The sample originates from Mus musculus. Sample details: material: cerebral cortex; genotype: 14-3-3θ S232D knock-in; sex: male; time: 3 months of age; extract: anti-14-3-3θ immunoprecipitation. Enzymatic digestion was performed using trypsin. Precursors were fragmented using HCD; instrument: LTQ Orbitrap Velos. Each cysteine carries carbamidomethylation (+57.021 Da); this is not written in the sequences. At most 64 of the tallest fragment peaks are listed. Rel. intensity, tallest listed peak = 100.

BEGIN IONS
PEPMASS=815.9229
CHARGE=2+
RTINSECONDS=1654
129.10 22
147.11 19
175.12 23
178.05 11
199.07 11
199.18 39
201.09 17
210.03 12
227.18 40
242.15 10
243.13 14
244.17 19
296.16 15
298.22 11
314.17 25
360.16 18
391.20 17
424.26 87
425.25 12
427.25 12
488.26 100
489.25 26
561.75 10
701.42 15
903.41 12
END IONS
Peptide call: IIAELESGGSSVPPM[Oxidation]K
Probability correct: 0.75
Runners-up: IIAELESGGSSVPP[Oxidation]MK (prob. 0.10)
Same sequence; the site is what is uncertain.
From protein: SRC kinase signaling inhibitor 1 (Srcin1, Q9QWI6); Protein positions: 1152-1167; Organism: Mus musculus; Measured neutral mass: 1629.831 Da
Peak labels for the leading candidate: 129.10 y1-H2O, 147.11 y1, 199.18 a2, 227.18 b2, 296.16 int IAE-H2O, 298.22 b3, 314.17 int IAE, 391.20 y3, 424.26 y4-CH4SO, 488.26 y4